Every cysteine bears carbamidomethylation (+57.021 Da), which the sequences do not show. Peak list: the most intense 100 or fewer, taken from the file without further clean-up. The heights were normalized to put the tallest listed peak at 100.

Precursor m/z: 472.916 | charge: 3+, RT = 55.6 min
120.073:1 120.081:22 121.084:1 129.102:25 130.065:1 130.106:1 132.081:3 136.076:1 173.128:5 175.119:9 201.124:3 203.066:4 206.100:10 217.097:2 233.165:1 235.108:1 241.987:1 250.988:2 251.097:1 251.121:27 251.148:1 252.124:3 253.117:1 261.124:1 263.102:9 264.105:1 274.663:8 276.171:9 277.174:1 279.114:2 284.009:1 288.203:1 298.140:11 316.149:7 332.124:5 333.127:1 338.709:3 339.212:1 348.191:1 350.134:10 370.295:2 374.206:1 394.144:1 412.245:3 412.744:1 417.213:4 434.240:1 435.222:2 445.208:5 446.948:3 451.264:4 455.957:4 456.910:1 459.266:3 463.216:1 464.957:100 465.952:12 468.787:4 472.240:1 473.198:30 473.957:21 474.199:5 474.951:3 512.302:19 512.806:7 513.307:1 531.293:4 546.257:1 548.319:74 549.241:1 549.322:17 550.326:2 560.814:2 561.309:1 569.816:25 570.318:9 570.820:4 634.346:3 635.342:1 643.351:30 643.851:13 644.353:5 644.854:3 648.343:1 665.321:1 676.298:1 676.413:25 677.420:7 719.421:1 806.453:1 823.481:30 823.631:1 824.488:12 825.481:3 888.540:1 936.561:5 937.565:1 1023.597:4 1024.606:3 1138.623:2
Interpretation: (ac)-M(ox)FGSLFKPYIR 99%
Share of listed intensity explained: 37%
Cleavages seen: 8 of 10
Protein match: Pleckstrin homology domain-containing family G member 5 (PLEKHG5, O94827)
Location: 427-437
Taxon: Homo sapiens
Labelled peaks: y1 (175.119), y2 (288.203), y3 (451.264), y4 (548.319), y4 2+ (274.663), y5 (676.413), y5 2+ (338.709), y6 (823.481), y6 2+ (412.245), y7 (936.561), y7 2+ (468.787), y8 (1023.597), y8 2+ (512.302), b3 (394.144), y3-NH3 (434.240), y4-NH3 (531.293), y6-NH3 (806.453), internal SLF (348.191), internal PYI (374.206), F immonium (120.081), Y immonium (136.076), F immonium isotope (121.084), y5 2+ isotope (339.212), y6 2+ isotope (412.744), y8 2+ isotope (512.806), y8 2+ 2nd isotope (513.307), y4 isotope (549.322), y4 2nd isotope (550.326), y5 isotope (677.420), y6 isotope (824.488), y7 isotope (937.565), y8 isotope (1024.606)

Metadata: Sample source (organism): Homo sapiens. The protein sample was treated with trypsin for digestion. Note that fragmentation was by HCD.